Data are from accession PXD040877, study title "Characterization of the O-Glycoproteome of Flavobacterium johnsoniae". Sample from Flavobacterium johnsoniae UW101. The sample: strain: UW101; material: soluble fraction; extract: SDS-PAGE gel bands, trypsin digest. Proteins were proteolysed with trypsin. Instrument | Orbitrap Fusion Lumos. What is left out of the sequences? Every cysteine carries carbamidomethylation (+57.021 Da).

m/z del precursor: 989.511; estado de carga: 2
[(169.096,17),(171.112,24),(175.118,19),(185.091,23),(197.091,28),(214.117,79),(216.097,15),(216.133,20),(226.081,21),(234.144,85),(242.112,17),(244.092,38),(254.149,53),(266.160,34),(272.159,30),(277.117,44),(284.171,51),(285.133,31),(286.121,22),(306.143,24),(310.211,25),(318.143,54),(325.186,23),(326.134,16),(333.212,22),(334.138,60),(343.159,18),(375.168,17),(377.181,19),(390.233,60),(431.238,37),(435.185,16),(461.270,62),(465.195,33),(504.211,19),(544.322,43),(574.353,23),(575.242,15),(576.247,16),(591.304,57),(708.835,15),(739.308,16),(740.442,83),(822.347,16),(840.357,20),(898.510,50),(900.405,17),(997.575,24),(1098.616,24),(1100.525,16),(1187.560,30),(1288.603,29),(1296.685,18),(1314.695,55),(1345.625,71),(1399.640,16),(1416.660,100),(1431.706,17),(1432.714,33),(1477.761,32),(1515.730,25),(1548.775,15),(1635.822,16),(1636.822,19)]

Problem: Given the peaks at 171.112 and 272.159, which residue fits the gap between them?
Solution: The interval measures 101.047 and matches threonine (T), residue mass 101.048.

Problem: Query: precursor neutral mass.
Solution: 1977.007 Da, obtained as 2 × (m/z − 1.00728).

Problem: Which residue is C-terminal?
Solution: K, lysine.

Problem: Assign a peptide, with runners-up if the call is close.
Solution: GITASAYSETVGTPVLFHK, probability 99%

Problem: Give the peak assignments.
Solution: 171.112 is b2 | 254.149 is b3-18 | 266.160 is y2-18 | 272.159 is b3 | 284.171 is y2 | 310.211 is PVL internal | 325.186 is b4-18 | 431.238 is y3 | 544.322 is y4 | 740.442 is y6 | 898.510 is y8 | 997.575 is y9 | 1098.616 is y10 | 1296.685 is y12-18 | 1314.695 is y12 | 1477.761 is y13 | 1635.822 is y15 | 1636.822 is y15 iso1

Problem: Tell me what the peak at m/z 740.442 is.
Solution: The annotation at m/z 740.442 is y6, which stands for the last 6 residues (PVLFHK), charge 1+.

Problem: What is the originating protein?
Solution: Uncharacterized MobA-related protein-like protein (Fjoh_4204, A5FC51), residues 137 to 155.

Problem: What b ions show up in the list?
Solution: b2 and b3.

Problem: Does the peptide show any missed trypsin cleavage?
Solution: No missed sites.